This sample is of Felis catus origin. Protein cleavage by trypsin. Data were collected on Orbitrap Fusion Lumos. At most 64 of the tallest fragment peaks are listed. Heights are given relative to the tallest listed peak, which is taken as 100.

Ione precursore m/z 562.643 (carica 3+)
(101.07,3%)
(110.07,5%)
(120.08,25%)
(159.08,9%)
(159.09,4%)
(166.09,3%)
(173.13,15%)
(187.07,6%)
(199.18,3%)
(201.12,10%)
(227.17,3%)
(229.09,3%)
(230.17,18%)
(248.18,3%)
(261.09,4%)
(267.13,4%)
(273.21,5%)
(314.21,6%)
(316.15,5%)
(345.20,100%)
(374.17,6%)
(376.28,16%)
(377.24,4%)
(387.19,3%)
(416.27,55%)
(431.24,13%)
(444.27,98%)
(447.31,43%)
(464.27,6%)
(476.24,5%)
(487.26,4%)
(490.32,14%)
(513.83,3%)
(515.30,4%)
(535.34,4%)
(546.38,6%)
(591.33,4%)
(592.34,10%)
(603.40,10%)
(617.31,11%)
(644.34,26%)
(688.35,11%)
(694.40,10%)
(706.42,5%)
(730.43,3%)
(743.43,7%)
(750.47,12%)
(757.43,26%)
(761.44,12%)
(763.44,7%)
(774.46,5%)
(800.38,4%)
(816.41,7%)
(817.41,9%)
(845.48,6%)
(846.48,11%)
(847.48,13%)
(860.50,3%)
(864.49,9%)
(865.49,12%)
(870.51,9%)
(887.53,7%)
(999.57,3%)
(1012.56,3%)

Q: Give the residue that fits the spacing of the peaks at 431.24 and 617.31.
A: With a residue mass of 186.08, tryptophan (W) matches the gap of 186.07.

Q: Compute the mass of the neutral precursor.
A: The calculation (m/z − 1.00728) × 3 returns 1684.907 Da.

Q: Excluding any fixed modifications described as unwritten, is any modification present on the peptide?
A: Yes, the peptide bears a TMT 6/10/11-plex tag on the N-terminus.

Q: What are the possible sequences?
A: [TMT6plex]-DLGELLQAWGAGAR
Conf.: near certain, 99%

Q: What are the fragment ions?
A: 101.07 is imm(Q) | 159.09 is imm(W) | 230.17 is cleaved tag | 345.20 is b1+ | 431.24 is y5+ | 515.30 is b3+ | 617.31 is y6+ | 644.34 is b4+ | 688.35 is y7+ | 757.43 is b5+ | 816.41 is y8+ | 870.51 is b6+

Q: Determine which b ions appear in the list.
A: b1, b3, b4, b5 and b6.

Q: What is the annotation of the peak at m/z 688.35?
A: m/z 688.35 represents y7+, namely the last 7 residues (AWGAGAR), charge 1+.